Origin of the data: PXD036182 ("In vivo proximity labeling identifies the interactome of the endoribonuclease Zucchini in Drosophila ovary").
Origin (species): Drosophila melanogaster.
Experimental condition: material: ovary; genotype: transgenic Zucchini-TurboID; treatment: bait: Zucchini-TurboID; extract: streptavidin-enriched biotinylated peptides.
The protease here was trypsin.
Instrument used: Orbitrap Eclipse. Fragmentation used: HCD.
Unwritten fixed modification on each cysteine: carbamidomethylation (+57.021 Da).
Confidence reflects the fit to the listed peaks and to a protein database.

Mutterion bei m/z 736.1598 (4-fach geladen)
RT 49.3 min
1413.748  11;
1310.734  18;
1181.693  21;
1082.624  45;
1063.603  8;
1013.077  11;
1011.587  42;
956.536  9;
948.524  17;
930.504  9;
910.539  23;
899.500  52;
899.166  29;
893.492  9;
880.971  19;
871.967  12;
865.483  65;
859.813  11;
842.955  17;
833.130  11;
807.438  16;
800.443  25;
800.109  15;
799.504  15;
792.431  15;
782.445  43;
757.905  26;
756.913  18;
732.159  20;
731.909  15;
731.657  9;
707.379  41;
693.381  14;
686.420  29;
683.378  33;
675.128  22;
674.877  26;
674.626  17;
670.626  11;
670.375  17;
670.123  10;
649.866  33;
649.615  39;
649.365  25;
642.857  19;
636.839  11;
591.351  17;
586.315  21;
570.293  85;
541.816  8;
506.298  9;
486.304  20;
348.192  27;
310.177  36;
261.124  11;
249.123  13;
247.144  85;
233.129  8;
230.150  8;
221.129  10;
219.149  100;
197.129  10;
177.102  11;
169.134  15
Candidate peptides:
- VFTPVGKREQGTFALEVATKVLPYYK | firm
Modified residues: none
Chemical formula: C139H217N33O37
Calculated mass: 2940.6113 Da
Mass error: -0.4 ppm
Share of listed intensity explained: 75%
Backbone bonds with an ion: 13 of 25
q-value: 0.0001
Fragment matches:
310.177: y2+ +YK
570.293: y4+ +PY
683.378: y5+ +L
782.445: y6+ +V
910.539: y7+ +K
1011.587: y8+ +T
506.298: y8++
1082.624: y9+ +A
541.816: y9++
1181.693: y10+ +V
591.351: y10++
1310.734: y11+ +E
800.109: y21+++
833.130: y22+++ +V
865.483: y23+++ +P
649.365: y23++++
899.166: y24+++ +T
674.626: y24++++
247.144: b2+ +VF
348.192: b3+ +T
880.971: b16++
930.504: b17++ +V
807.438: b15-H2O++
871.967: b16-H2O++
219.149: a2+
731.657: prec-H2O++++
731.909: prec-NH3++++
169.134: internal PV-CO
197.129: internal PV
221.129: internal FT-CO
230.150: internal TK
233.129: internal PY-CO
249.123: internal FT
261.124: internal PY
649.615: y23++++ isotope
649.866: y23++++ 2nd isotope
674.877: y24++++ isotope
675.128: y24++++ 2nd isotope
732.159: prec-NH3++++ isotope
800.443: y21+++ isotope
899.500: y24+++ isotope